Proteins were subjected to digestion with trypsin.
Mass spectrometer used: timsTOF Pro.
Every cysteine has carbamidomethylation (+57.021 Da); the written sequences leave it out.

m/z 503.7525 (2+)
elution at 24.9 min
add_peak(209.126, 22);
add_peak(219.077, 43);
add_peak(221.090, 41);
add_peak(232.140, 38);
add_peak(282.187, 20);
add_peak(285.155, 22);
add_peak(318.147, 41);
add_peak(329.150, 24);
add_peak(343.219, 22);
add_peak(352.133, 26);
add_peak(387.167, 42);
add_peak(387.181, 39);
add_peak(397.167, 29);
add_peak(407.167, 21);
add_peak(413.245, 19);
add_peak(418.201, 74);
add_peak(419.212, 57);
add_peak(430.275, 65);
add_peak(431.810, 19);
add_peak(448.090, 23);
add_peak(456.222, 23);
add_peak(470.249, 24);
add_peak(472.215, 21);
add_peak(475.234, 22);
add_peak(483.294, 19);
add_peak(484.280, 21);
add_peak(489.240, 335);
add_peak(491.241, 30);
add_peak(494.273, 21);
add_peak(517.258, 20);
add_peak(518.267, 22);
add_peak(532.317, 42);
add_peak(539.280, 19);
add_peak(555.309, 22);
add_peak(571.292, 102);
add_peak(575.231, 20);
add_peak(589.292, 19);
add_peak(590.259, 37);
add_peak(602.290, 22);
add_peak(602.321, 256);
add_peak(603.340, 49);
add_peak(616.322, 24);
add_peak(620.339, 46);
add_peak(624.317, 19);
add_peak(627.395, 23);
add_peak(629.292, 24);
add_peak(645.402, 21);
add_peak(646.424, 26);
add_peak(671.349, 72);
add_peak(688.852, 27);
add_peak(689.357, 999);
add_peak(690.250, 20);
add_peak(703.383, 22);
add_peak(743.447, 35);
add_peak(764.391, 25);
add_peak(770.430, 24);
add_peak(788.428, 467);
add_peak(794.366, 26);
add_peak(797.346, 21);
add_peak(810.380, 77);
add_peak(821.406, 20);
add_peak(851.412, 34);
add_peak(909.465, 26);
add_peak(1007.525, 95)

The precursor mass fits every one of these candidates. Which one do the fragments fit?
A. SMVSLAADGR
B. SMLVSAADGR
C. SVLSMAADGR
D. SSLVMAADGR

A

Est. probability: 99%
Ions assigned: b2 = 219.077 | y2 = 232.140 | b3 = 318.147 | b4-H2O = 387.167 | y4 = 418.201 | y5-NH3 = 472.215 | y5 = 489.240 | b5 = 518.267 | b6-H2O = 571.292 | b6 = 589.292 | y6 = 602.321 | y7-H2O = 671.349 | y7 = 689.357 | y8-H2O = 770.430 | y8 = 788.428